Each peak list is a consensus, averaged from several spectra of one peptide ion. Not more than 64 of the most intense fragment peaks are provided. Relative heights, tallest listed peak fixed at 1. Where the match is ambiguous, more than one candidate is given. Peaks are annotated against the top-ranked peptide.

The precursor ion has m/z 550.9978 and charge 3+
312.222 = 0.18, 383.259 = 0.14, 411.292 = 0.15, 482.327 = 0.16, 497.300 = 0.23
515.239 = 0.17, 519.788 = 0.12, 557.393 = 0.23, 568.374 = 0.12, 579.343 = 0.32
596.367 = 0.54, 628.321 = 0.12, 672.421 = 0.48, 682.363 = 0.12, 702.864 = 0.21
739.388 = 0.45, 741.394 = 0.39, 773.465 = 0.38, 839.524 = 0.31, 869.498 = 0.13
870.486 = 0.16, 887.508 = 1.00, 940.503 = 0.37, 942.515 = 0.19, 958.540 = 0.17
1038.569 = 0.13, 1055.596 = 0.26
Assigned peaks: 557.393 = y5, 672.421 = y6 +N(deam), 773.465 = y7 +T, 887.508 = y8 +N, 958.540 = y9 +A, 1055.596 = y10 +P, 312.222 = b3 +VLV, 411.292 = b4 +V, 482.327 = b5 +A, 596.367 = b6 +N, 869.498 = y8-H2O, 870.486 = y8-NH3, 1038.569 = y10-NH3, 519.788 = y10-NH3++, 579.343 = b6-NH3, 568.374 = a6, 383.259 = int LVVA
Candidate sequences:
#1 VLVVANPANTN(deam)ALILK (confidence 0.99)
Species: Zea mays
Stretches of unproven order: V1-V3, A12-K16

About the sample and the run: The biological material was derived from Zea mays. The technique used to fragment the peptides was CID.